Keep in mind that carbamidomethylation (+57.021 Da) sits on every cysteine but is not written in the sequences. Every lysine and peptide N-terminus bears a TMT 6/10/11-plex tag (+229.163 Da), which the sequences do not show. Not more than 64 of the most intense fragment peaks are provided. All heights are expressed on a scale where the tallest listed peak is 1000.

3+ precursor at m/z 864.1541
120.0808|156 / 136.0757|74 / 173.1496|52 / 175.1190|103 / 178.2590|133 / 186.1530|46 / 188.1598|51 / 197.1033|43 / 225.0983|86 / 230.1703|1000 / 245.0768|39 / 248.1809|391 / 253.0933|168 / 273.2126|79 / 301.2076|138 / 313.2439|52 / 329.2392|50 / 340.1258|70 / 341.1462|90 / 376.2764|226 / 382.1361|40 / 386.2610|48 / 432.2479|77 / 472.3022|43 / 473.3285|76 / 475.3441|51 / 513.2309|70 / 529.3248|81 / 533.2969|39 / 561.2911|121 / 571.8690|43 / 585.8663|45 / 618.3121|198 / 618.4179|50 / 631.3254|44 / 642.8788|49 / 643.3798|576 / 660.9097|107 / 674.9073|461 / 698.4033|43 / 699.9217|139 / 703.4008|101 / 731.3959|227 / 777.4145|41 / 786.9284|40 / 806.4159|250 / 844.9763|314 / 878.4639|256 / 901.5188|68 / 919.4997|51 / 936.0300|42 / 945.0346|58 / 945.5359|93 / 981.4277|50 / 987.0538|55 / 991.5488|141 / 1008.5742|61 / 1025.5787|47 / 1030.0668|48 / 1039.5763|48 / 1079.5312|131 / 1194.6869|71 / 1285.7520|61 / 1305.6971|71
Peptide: VKQENLDLICIPTSFQAR (confidence 0.99)
PTMs: only the fixed ones; Elemental formula: C109[13C]8H194N28[15N]2O33S; Calculated monoisotopic mass: 2589.4354 Da; Explained intensity: 35%; Backbone bonds with an ion: 10 of 17; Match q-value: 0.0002; From protein: Ribose-5-phosphate isomerase (Rpia, A0A8C2LY38); Position in protein: 112-129; Species: Cricetulus griseus; Observed mass: 2589.440 Da; Residues whose order the peaks leave open: K2-E4, P12-A17
What each peak is:
120.0808|156 = immonium F / 136.0757|74 = unknown / 173.1496|52 = unknown / 175.1190|103 = y1 / 178.2590|133 = unknown / 186.1530|46 = unknown / 188.1598|51 = unknown / 197.1033|43 = unknown / 225.0983|86 = unknown / 230.1703|1000 = cleaved tag / 245.0768|39 = unknown / 248.1809|391 = unknown / 253.0933|168 = unknown / 273.2126|79 = unknown / 301.2076|138 = unknown / 313.2439|52 = unknown / 329.2392|50 = b1 / 340.1258|70 = unknown / 341.1462|90 = unknown / 376.2764|226 = unknown / 382.1361|40 = unknown / 386.2610|48 = unknown / 432.2479|77 = unknown / 472.3022|43 = b4²⁺ / 473.3285|76 = unknown / 475.3441|51 = unknown / 513.2309|70 = unknown / 529.3248|81 = b5²⁺ / 533.2969|39 = unknown / 561.2911|121 = unknown / 571.8690|43 = unknown / 585.8663|45 = b6²⁺ / 618.3121|198 = unknown / 618.4179|50 = unknown / 631.3254|44 = unknown / 642.8788|49 = unknown / 643.3798|576 = b7²⁺ / 660.9097|107 = unknown / 674.9073|461 = unknown / 698.4033|43 = unknown / 699.9217|139 = b8²⁺ / 703.4008|101 = unknown / 731.3959|227 = unknown / 777.4145|41 = unknown / 786.9284|40 = unknown / 806.4159|250 = y7 / 844.9763|314 = unknown / 878.4639|256 = unknown / 901.5188|68 = unknown / 919.4997|51 = y8 / 936.0300|42 = unknown / 945.0346|58 = unknown / 945.5359|93 = unknown / 981.4277|50 = unknown / 987.0538|55 = unknown / 991.5488|141 = unknown / 1008.5742|61 = unknown / 1025.5787|47 = unknown / 1030.0668|48 = unknown / 1039.5763|48 = unknown / 1079.5312|131 = y9 / 1194.6869|71 = unknown / 1285.7520|61 = b7 / 1305.6971|71 = y11
Further peaks fit a co-eluting peptide: AMEGIFIKPGADLSTSHDEL [z=3] - 432.2479 (b2), 513.2309 (y4), 561.2911 (b3), 618.3121 (b4), 731.3959 (b5), 878.4639 (b6), 991.5488 (b7)

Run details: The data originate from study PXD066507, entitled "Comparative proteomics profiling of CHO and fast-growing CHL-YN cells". Sample source (organism): Cricetulus griseus. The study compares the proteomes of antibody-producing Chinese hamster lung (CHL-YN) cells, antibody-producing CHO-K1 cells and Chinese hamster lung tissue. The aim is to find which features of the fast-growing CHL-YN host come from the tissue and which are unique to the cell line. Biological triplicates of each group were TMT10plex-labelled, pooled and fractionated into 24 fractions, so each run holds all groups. The peptides result from digestion with trypsin. Fragmentation: HCD; instrument: Orbitrap Fusion Lumos.